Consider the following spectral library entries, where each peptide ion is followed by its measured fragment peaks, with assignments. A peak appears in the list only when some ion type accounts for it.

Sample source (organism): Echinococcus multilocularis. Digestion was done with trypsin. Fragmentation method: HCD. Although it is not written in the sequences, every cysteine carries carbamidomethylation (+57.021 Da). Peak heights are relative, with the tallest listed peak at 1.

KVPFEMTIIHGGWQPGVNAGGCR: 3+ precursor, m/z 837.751
'175.12','0.03' "y_1" / '195.09','0.03' "internal HG" / '200.18','0.02' "a_2" / '210.16','0.08' "b_2-H2O" / '211.14','0.02' "b_2-NH3" / '217.13','0.33' "internal PF-CO"
'228.17','0.12' "b_2" / '245.13','0.21' "internal PF" / '251.15','0.02' "internal IH" / '254.15','0.02' "internal PGV" / '277.12','0.03' "internal FE" / '308.17','0.02' "internal IHG"
'328.17','0.03' "internal MTI-H2O" / '346.18','0.03' "internal MTI" / '374.17','0.25' "internal PFE" / '444.21','0.11' "y_9^2" / '449.19','0.09' "y_4" / '475.22','0.03' "internal EMTI"
'505.21','0.09' "internal PFEM" / '520.23','0.08' "y_5" / '606.26','0.07' "internal PFEMT" / '617.24','0.02' "y_6-NH3" / '634.27','0.18' "y_6" / '718.31','0.03' "y_14-NH3^2"
'719.34','0.09' "internal PFEMTI" / '726.83','0.16' "y_14^2" / '733.33','0.03' "y_7" / '783.37','0.03' "y_15^2" / '790.36','0.10' "y_8" / '804.41','0.03' "b_14-NH3^2"
'870.38','0.05' "y_9-NH3" / '887.42','1.00' "y_9" / '890.44','0.07' "y_17^2" / '947.45','0.02' "y_18-NH3^2" / '955.95','0.04' "y_18^2" / '956.45','0.06' "y_18^2 M+1"
'998.46','0.07' "y_10-NH3" / '1011.47','0.02' "y_19-H2O^2" / '1011.96','0.04' "y_19-NH3^2" / '1015.48','0.12' "y_10" / '1020.47','0.06' "y_19^2" / '1059.57','0.03' "b_9"
'1094.00','0.05' "y_20^2" / '1134.03','0.04' "y_21-NH3^2" / '1142.55','0.23' "y_21^2" / '1201.54','0.04' "y_11" / '1258.57','0.08' "y_12" / '1298.55','0.04' "y_13-NH3"
'1315.60','0.34' "y_13" / '1452.65','0.22' "y_14" / '1565.72','0.08' "y_15"
Assignment confidence: 0.99

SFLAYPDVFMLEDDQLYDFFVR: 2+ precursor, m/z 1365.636
'207.11','0.39' "a_2" / '213.09','0.35' "internal PD" / '233.16','0.05' "internal FL-CO" / '235.11','0.79' "b_2" / '244.09','0.02' "internal DQ" / '245.13','0.03' "internal ML"
'247.14','0.04' "internal VF" / '257.16','0.02' "y_2-NH3" / '261.12','0.03' "internal YP" / '261.16','0.06' "internal FL" / '274.19','0.05' "y_2" / '279.12','0.03' "internal FM"
'312.15','0.28' "internal PDV" / '330.18','0.15' "b_3-H2O" / '332.20','0.04' "internal FLA" / '348.19','1.00' "b_3" / '359.12','0.03' "internal DDQ" / '376.15','0.09' "internal YPD"
'391.23','0.09' "a_4" / '401.22','0.16' "b_4-H2O" / '419.23','0.41' "b_4" / '421.26','0.10' "y_3" / '459.22','0.12' "internal PDVF" / '475.22','0.04' "internal YPDV"
'554.30','0.05' "a_5" / '564.28','0.04' "b_5-H2O" / '568.32','0.44' "y_4" / '582.29','0.06' "b_5" / '590.26','0.07' "internal PDVFM" / '683.35','0.12' "y_5"
'703.35','0.03' "internal PDVFML" / '846.41','0.14' "y_6" / '959.49','0.09' "y_7" / '1070.53','0.05' "y_8-NH3" / '1087.56','0.18' "y_8" / '1202.58','0.17' "y_9"
'1317.62','0.13' "y_10" / '1428.63','0.04' "y_11-H2O" / '1446.65','0.18' "y_11" / '1559.74','0.18' "y_12" / '1690.78','0.10' "y_13" / '1837.86','0.11' "y_14"
'2149.01','0.13' "y_17"
Assignment confidence: 0.90

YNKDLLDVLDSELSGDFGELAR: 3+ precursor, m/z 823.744
'173.13','0.03' "internal LS-CO" / '175.12','0.16' "y_1" / '183.11','0.02' "internal LS-H2O" / '185.06','0.03' "internal DS-H2O" / '185.17','0.04' "internal VL-CO" / '187.11','0.08' "internal DV-CO"
'189.09','0.03' "internal SE-CO" / '199.07','0.05' "internal SE-H2O" / '201.12','0.09' "internal LS" / '203.07','0.05' "internal DS" / '213.16','0.03' "internal VL" / '215.10','0.08' "internal DV"
'217.08','0.10' "internal SE" / '229.12','0.13' "internal DL" / '244.13','0.02' "internal KD" / '246.16','0.08' "y_2" / '260.09','0.04' "internal SGD" / '261.09','0.03' "b_2-NH3"
'278.11','0.05' "b_2" / '298.14','0.05' "internal LDS-H2O" / '300.16','0.02' "internal GEL" / '312.16','0.02' "internal SEL-H2O" / '314.10','0.09' "internal DSE-H2O" / '316.15','0.03' "internal LDS"
'328.19','0.09' "internal LDV" / '330.17','0.04' "internal SEL" / '332.11','0.06' "internal DSE" / '334.14','0.02' "internal FGE" / '342.20','0.06' "internal DLL" / '359.24','0.14' "y_3"
'406.21','0.02' "b_3" / '431.72','0.03' "b_7^2" / '443.22','0.04' "internal DVLD" / '445.19','0.05' "internal LDSE" / '457.23','0.03' "internal DLLD" / '470.29','0.02' "internal KDLL"
'481.25','0.03' "b_8^2" / '488.28','0.04' "y_4" / '503.23','0.02' "b_4-H2O" / '504.21','0.03' "b_4-NH3" / '521.24','0.07' "b_4" / '545.30','0.24' "y_5"
'595.31','0.02' "b_10^2" / '617.30','0.03' "b_5-NH3" / '634.32','0.09' "b_5" / '675.35','0.02' "y_6-NH3" / '692.37','0.57' "y_6" / '730.38','0.03' "b_6-NH3"
'747.40','0.10' "b_6" / '807.40','0.14' "y_7" / '844.42','0.03' "b_7-H2O" / '845.41','0.02' "b_7-NH3" / '846.41','0.04' "y_8-H2O" / '862.43','0.17' "b_7"
'864.42','0.68' "y_8" / '933.45','0.05' "y_9-H2O" / '943.49','0.02' "b_8-H2O" / '944.48','0.03' "b_8-NH3" / '951.45','1.00' "y_9" / '961.50','0.19' "b_8"
'1046.54','0.04' "y_10-H2O" / '1064.54','0.39' "y_10" / '1175.56','0.03' "y_11-H2O" / '1189.62','0.04' "b_10" / '1193.58','0.07' "y_11" / '1280.62','0.07' "y_12"
'1387.67','0.02' "b_12-H2O" / '1395.64','0.08' "y_13"
Assignment confidence: 0.99